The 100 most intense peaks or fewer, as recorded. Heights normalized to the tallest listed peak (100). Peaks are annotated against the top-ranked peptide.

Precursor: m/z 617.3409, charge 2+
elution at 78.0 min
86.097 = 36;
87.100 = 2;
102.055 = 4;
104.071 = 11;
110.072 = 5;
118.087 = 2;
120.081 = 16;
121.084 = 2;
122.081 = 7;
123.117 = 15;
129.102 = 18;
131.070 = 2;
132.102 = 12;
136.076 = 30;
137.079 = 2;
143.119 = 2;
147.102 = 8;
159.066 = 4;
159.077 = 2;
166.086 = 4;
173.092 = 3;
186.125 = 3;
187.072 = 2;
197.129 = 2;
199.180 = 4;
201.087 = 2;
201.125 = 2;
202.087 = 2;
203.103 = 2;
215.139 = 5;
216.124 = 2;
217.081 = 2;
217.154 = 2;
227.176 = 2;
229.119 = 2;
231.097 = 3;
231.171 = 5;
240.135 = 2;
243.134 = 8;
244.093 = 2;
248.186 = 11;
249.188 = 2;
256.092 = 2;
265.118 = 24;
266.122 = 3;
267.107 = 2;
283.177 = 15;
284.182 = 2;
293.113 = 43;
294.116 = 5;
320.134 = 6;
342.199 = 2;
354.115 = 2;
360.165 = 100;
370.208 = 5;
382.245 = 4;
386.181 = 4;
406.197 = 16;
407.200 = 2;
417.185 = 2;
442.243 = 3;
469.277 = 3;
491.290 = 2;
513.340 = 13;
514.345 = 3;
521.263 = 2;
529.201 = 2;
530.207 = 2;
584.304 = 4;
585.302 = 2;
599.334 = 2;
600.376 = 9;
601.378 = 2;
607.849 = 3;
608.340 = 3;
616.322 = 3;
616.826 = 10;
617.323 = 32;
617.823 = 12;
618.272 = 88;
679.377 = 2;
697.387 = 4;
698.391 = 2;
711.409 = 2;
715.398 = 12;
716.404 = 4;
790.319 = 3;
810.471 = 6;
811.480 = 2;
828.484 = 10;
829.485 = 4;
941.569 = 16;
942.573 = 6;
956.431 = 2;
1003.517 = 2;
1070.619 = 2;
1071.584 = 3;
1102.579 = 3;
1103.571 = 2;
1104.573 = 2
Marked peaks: 132.102 y1 +L | 231.171 y2 +V | 513.340 y5 +PGK | 600.376 y6 +S | 715.398 y7 +D | 828.484 y8 +L | 941.569 y9 +L | 1070.619 y10 +E | 293.113 b2 +YE | 406.197 b3 +L | 1003.517 b9 | 1102.579 b10 +V | 697.387 y7-H2O | 810.471 y8-H2O | 265.118 a2 | 608.340 precursor-H2O 2+ | 186.125 internal-GK | 199.180 internal-LL-CO | 201.125 internal-LD-CO | 215.139 internal-EL-CO | 227.176 internal-LL | 229.119 internal-LD | 243.134 internal-EL | 283.177 internal-PGK | 370.208 internal-SPGK | 382.245 internal-PGKV | 86.097 immonium L/I | 102.055 immonium E | 136.076 immonium Y | 87.100 immonium L/I 13C | 137.079 immonium Y 13C | 266.122 a2 13C | 284.182 internal-PGK 13C | 294.116 b2 13C | 407.200 b3 13C | 514.345 y5 13C | 601.378 y6 13C | 698.391 y7-H2O 13C | 716.404 y7 13C | 811.480 y8-H2O 13C | 829.485 y8 13C | 942.573 y9 13C
Proposed sequence: YELLDSPGKVL
Estimated probability: 0.99
Mods: none
Theoretical neutral mass: 1232.6653 Da
Error: +1.6 ppm
Protein: Bifunctional phosphoribosylaminoimidazole carboxylase/phosphoribosylaminoimidazole succinocarboxamide synthetase (PAICS, P22234)
Protein positions: 22-32
Taxon: Homo sapiens
Observed mass: 1232.667 Da
Residues whose order the peaks leave open: P7-K9

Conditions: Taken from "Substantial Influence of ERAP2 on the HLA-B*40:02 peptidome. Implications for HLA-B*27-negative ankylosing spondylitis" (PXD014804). Species of origin: Homo sapiens. Sample details: strain: HMy2.C1R transfected with HLA-B*40:02; material: B lymphoblastoid cells; extract: HLA class I-bound peptides (W6/32 immunoaffinity, acid elution). Note that the peptides were measured with no protease digestion. MS2 spectra: HCD, acquired on Q Exactive.